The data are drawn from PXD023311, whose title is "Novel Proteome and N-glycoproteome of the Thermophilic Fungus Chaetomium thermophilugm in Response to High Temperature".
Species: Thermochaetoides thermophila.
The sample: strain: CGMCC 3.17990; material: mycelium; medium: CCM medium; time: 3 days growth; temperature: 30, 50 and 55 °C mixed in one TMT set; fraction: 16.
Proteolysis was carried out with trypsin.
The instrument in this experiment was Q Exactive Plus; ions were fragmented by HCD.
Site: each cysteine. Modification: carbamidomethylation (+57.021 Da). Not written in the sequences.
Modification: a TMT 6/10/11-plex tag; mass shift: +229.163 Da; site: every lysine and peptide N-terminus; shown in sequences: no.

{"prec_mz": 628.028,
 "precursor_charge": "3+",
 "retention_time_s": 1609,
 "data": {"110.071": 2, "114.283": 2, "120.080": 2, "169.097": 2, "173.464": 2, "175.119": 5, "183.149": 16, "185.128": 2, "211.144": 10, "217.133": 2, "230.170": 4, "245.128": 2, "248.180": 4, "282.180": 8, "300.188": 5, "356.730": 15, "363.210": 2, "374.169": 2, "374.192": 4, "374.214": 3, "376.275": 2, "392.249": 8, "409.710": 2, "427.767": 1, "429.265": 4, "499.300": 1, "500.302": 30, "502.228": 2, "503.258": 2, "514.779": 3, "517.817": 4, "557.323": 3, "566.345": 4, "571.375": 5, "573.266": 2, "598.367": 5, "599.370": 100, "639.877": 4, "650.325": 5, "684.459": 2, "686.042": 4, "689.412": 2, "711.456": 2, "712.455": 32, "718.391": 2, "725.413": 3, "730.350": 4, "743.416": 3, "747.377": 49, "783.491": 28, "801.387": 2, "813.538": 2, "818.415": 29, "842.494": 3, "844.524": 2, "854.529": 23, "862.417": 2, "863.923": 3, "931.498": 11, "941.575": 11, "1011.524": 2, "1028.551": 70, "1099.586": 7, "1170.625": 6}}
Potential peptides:
1) AGAAVIAAPIAPFEQAR, probability 99%
Mods: only the fixed ones
Chemical formula: C83[13C]4H141N22[15N]O23
Backbone bonds with an ion: 13 of 16
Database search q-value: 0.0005
Source protein: Sulfate adenylyltransferase (MET3, G0S120)
Protein positions: 532-548
Species: Chaetomium thermophilum
Order taken from the database: A1-A3, Q15-A16
Annotated peaks: 599.370 is b5, 1028.551 is y9, 747.377 is y6, 712.455 is b6, 500.302 is b4, 818.415 is y7, 783.491 is b7, 854.529 is b8, 183.149 is internal-PI-28, 931.498 is y8, 211.144 is internal-PI, 282.180 is internal-API, 1099.586 is y10, 1170.625 is y11, 571.375 is a5, 175.119 is y1, 650.325 is y5, 429.265 is b3, 730.350 is y6-17, 230.170 is cleaved tag, 374.192 is y6^2, 374.214 is y3, 514.779 is y9^2, 169.097 is internal-AP, 409.710 is y7^2, 503.258 is y4, 1011.524 is y9-17, 502.228 is internal-PFEQ, 801.387 is y7-17, 185.128 is internal-IA, 573.266 is internal-PFEQA, 217.133 is internal-PF-28, 120.080 is imm F, 245.128 is internal-PF, 684.459 is a6, 374.169 is internal-PFE